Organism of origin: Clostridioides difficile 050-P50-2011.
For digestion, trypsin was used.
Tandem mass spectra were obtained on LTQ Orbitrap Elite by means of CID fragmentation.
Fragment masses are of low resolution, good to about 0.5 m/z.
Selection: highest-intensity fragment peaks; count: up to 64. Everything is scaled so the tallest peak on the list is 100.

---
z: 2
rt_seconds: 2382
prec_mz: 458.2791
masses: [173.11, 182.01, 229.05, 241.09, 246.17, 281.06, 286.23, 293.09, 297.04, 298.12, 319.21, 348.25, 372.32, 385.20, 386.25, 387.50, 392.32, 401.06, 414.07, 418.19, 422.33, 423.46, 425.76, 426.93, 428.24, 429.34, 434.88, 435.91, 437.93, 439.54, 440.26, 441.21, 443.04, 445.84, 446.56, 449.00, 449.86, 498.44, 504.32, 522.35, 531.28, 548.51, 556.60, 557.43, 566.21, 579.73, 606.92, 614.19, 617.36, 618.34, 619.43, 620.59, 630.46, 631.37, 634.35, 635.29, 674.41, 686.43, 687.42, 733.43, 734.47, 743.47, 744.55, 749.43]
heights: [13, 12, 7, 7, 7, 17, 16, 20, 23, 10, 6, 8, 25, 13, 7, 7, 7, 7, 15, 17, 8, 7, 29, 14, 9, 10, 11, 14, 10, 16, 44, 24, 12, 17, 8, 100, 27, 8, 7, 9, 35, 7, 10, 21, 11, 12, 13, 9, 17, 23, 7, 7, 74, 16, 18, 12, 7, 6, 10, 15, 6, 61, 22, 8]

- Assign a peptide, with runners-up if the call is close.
  TAIVLVDGK
Confidence in the match: confident, 99%
Also possible: none close

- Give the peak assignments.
  173.11 (b2) | 286.23 (b3) | 319.21 (y3) | 372.32 (y7^2+) | 385.20 (b4) | 418.19 (y4) | 449.00 (precursor-H2O^2+) | 531.28 (y5) | 630.46 (y6) | 631.37 (y6 isotope) | 743.47 (y7) | 744.55 (y7 isotope)

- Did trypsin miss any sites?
  No missed cleavages.